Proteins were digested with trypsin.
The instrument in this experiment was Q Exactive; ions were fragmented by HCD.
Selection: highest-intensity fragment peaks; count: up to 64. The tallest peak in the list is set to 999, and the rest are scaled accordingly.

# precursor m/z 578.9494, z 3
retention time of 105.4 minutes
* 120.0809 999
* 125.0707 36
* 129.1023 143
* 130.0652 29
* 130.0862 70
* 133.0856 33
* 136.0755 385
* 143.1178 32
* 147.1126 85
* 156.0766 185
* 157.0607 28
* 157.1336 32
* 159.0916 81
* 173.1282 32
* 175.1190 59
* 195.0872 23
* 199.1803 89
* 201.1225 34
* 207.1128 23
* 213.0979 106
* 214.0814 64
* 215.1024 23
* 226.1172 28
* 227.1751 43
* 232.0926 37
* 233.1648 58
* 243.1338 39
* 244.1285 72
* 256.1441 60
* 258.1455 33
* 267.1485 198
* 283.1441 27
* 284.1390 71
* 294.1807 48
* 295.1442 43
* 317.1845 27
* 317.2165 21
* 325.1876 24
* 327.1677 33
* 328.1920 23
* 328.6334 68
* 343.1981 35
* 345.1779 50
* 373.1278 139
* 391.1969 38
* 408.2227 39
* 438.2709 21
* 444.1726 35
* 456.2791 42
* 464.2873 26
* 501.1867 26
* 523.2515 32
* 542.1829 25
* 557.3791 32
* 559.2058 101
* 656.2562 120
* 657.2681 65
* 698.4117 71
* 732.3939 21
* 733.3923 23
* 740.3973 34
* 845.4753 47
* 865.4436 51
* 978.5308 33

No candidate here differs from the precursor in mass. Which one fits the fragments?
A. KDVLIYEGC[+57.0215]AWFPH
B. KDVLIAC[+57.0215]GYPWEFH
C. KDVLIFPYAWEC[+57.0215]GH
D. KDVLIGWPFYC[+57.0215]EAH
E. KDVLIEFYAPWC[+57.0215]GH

E, sequence KDVLIEFYAPWC[+57.0215]GH.

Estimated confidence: 99%
Fragment assignments: 156.0766 -> y1, 213.0979 -> y2, 373.1278 -> y3, 559.2058 -> y4, 656.2562 -> y5, 328.6334 -> y5(2+), 244.1285 -> b2, 343.1981 -> b3, 456.2791 -> b4, 698.4117 -> b6, 845.4753 -> b7, 195.0872 -> y2-H2O, 226.1172 -> b2-H2O, 325.1876 -> b3-H2O, 438.2709 -> b4-H2O, 199.1803 -> int LI-CO, 215.1024 -> int DV, 227.1751 -> int LI, 243.1338 -> int IE, 256.1441 -> int PW-CO, 284.1390 -> int PW, 444.1726 -> int PWC[+57.0215], 501.1867 -> int PWC[+57.0215]G, 120.0809 -> immonium F, 136.0755 -> immonium Y, 159.0916 -> immonium W